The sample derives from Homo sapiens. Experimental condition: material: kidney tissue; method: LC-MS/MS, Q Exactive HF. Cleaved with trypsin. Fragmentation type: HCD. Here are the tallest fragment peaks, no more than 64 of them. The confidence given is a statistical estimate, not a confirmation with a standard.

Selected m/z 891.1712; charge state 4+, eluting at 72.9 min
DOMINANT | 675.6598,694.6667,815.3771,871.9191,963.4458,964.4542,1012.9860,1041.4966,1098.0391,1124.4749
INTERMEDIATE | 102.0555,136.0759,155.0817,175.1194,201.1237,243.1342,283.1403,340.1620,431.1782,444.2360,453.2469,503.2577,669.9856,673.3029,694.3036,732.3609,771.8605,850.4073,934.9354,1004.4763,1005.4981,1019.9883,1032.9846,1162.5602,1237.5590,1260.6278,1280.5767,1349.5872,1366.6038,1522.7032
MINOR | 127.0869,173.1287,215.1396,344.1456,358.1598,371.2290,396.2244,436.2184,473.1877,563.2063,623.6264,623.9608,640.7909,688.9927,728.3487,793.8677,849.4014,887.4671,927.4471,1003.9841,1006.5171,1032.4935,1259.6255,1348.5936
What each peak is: y1 +R 175.1194; y8(2+) 503.2577; y12(2+) 728.3487; y13(2+) +S 771.8605; y14(2+) +S 815.3771; y15(2+) +L 871.9191; y17(2+) +GQ 964.4542; y18(2+) +P 1012.9860; y18(3+) 675.6598; y19(2+) +G 1041.4966; y19(3+) 694.6667; y20(2+) +I 1098.0391; y20(3+) 732.3609; y21(2+) +E 1162.5602; y25(3+) 927.4471; b2 +IS 201.1237; b6 694.3036; b10 1124.4749; b11 +L 1237.5590; b12 +E 1366.6038; y18-H2O(2+) 1003.9841; y18-NH3(2+) 1004.4763; y19-H2O(2+) 1032.4935; y19-NH3(2+) 1032.9846; b12-H2O 1348.5936; b12-NH3 1349.5872; a2 173.1287; internal GP-CO 127.0869; internal GP 155.0817; internal LE-CO 215.1396; internal LE 243.1342; internal PGQ 283.1403; internal GPGQ 340.1620; internal LDD 344.1456; internal DLE 358.1598; internal PGQL 396.2244; internal SLDD 431.1782; internal DDLE 473.1877; E immonium 102.0555; Y immonium 136.0759
Putative peptide: ISENSYSLDDLEIGPGQLSSSTFDSEKNESRR with an M+1 precursor (strong, 90%)
Theoretical neutral mass: 3559.6550 Da | Matched intensity: 79% | Backbone bonds with an ion: 15 of 31 | Protein: LIM domain and actin-binding protein 1 (LIMA1, Q9UHB6) | Location: 224-255 | Taxon: Homo sapiens